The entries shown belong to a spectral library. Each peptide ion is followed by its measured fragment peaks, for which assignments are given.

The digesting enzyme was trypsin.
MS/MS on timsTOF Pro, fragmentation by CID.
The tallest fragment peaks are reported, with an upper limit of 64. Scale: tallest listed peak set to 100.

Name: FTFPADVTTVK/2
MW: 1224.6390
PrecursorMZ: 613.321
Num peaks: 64
232.112 2
235.138 2
249.120 5 b2+
278.010 2
293.184 2
330.141 1
332.172 1
333.157 2
343.233 2
355.198 2
369.174 1
369.207 1
378.178 10 b3-H2O+
391.219 2
415.636 2
448.286 2
482.225 1
490.296 2
494.241 1
530.789 3 y10-H2O++
547.346 3 y5+
553.288 2
557.250 2
561.231 2
566.045 1
567.270 2
568.299 1
570.805 1
585.273 3
593.331 2
607.821 2
648.363 5
649.322 2
662.367 2 y6+
666.346 5
673.381 2
684.354 2
689.362 3
698.367 2
707.899 1
732.352 2
733.404 7 y7+
758.823 2
760.400 1
761.407 2
768.424 1
769.406 1
776.427 8
794.441 2
805.353 1
814.402 2
830.455 33
830.459 100 y8+
832.432 2
884.405 2
886.410 2
948.491 1
960.522 1
966.497 15
967.475 1
977.524 59 y9+
977.608 1
1079.578 3
1207.630 7
Confidence: 99%